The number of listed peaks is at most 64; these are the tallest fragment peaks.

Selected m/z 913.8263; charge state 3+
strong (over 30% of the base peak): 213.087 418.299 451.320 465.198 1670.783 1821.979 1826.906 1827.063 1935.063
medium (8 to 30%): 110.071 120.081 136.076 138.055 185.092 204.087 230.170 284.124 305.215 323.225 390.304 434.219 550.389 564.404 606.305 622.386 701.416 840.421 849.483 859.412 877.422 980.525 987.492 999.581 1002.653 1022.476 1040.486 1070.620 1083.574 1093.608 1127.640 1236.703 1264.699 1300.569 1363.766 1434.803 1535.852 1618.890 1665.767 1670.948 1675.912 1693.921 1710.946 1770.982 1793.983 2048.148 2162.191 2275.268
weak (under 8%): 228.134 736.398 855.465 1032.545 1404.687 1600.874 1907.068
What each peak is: 465.20: y4 | 418.30: b1 | 701.42: b4 | 999.58: b7 | 1070.62: b8 | 1127.64: b9 | 1264.70: b10 | 1363.77: b11 | 1434.80: b12 | 1535.85: b13 | 1693.92: b15 | 1821.98: b16 | 1935.06: b17 | 2048.15: b18 | 2162.19: b19 | 2275.27: b20 | 1618.89: b14-H2O | 1675.91: b15-H2O | 390.30: a1 | 1236.70: a10 | 1793.98: a16 | 1907.07: a17 | 185.09: PD-CO internal | 213.09: PD internal | 228.13: LN internal | 284.12: PAD internal | 110.07: Imm-H | 136.08: Imm-Y | 305.22: whole tag
Suggested sequence: [TMTpro]-IPADQGIAGHVATTGQILNIPDAY 0.99
Mods: a TMTpro tag on the N-terminus
Mass error: +0.3 ppm
Share of listed intensity explained: 51%
Protein's organism: Rattus norvegicus
Neutral mass: 2738.457 Da
Cleavage: one end was not made by the enzyme

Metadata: Sample origin: Rattus norvegicus. Sample conditions: material: hippocampus; time: young adult (8 weeks old at start); tmt mix: ethanol gavage and water gavage rats; fraction: 1. Digested with trypsin. Tandem mass spectra were obtained on Q Exactive HF.